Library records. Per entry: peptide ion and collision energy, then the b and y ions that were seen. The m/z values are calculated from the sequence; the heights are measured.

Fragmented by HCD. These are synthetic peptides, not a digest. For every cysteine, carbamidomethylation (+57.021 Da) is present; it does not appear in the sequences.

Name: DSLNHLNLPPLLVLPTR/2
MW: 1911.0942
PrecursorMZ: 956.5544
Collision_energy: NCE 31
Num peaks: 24
175.12 2 y1
316.15 1 b3
373.22 9 y3
430.19 2 b4
486.30 6 y4
503.33 1 y9(2+)
567.25 22 b5
585.37 3 y5
680.34 17 b6
698.46 3 y6
741.96 8 y13(2+)
794.38 20 b7
798.98 3 y14(2+)
899.04 3 y16(2+)
907.46 22 b8
908.59 8 y8
1004.52 1 b9
1005.65 100 y9
1118.73 17 y10
1232.77 42 y11
1345.86 23 y12
1426.81 1 b13
1482.92 4 y13
1539.89 1 b14

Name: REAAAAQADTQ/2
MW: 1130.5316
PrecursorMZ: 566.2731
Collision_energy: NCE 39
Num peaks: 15
147.08 99 y1
248.12 55 y2
250.13 4 b5(2+)
285.65 19 b6(2+)
286.15 10 b2
349.68 5 b7(2+)
357.19 3 b3
363.15 2 y3
428.23 16 b4
499.26 71 b5
570.30 63 b6
698.36 57 b7
769.40 19 b8
884.42 100 b9
985.47 9 b10

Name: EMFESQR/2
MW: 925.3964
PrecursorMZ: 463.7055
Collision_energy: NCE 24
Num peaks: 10
175.12 9 y1
261.09 17 b2
303.18 11 y2
333.66 42 y5(2+)
390.21 90 y3
399.18 4 y6(2+)
408.16 2 b3
519.25 73 y4
666.32 100 y5
797.36 4 y6

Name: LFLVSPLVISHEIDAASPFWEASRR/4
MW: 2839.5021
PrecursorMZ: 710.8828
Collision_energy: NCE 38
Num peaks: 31
175.12 25 y1
261.16 100 b2
374.24 18 b3
489.29 8 y4
524.77 8 y8(2+)
568.29 5 y9(2+)
591.29 7 y15(3+)
603.80 4 y10(2+)
618.33 4 y5
620.30 8 y16(3+)
639.32 47 y11(2+)
657.99 4 y17(3+)
691.02 5 y18(3+)
696.84 13 y12(2+)
728.71 3 y19(3+)
753.38 21 y13(2+)
761.06 9 y20(3+)
790.07 8 y21(3+)
804.41 4 y6
817.90 20 y14(2+)
886.43 23 y15(2+)
929.95 62 y16(2+)
986.49 51 y17(2+)
1036.02 23 y18(2+)
1048.53 5 y8
1092.56 15 y19(2+)
1135.56 3 y9
1141.09 11 y20(2+)
1184.61 8 y21(2+)
1234.14 3 y22(2+)
1277.64 14 y11

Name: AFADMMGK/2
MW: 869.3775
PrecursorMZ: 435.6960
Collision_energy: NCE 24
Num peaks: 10
147.11 1 y1
204.13 8 y2
219.11 28 b2
290.15 2 b3
335.17 6 y3
400.18 9 y7(2+)
466.22 10 y4
581.24 18 y5
652.28 100 y6
799.35 8 y7

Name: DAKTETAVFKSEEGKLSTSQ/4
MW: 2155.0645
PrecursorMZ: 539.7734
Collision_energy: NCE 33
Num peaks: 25
147.08 100 y1
187.07 7 b2
234.11 17 y2
315.17 8 b3
323.66 5 b6(2+)
416.21 8 b4
422.19 3 y4
425.22 2 y8(2+)
545.26 11 b5
597.30 6 y11(2+)
607.98 4 b17(3+)
646.30 14 b6
654.33 6 b12(2+)
657.34 5 y18(3+)
670.84 9 y12(2+)
717.34 23 b7
718.85 5 b13(2+)
720.39 12 y7
747.36 9 b14(2+)
806.41 5 y15(2+)
811.41 5 b15(2+)
816.41 14 b8
849.43 3 y8
963.48 5 b9
1065.51 4 y10

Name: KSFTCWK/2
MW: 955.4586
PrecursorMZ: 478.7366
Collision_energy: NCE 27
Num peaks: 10
147.11 10 y1
216.13 4 b2
333.19 9 y2
363.20 2 b3
493.22 8 y3
594.27 13 y4
624.28 4 b5
741.34 32 y5
810.36 12 b6
828.37 100 y6

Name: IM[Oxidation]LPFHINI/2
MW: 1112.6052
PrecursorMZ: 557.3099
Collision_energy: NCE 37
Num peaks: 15
132.10 4 y1
246.14 12 y2
261.13 100 b2
359.23 3 y3
370.71 3 y6(2+)
374.21 12 b3
378.20 6 b6(2+)
496.29 48 y4
618.33 6 b5
643.36 6 y5
740.41 48 y6
755.39 11 b6
853.49 22 y7
868.47 2 b7
1000.53 6 y8

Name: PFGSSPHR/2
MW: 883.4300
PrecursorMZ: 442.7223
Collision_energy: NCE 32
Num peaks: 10
175.12 31 y1
245.13 9 b2
302.15 4 b3
312.18 2 y2
394.20 2 y7(2+)
409.23 10 y3
496.26 7 y4
583.29 10 y5
640.32 100 y6
787.38 86 y7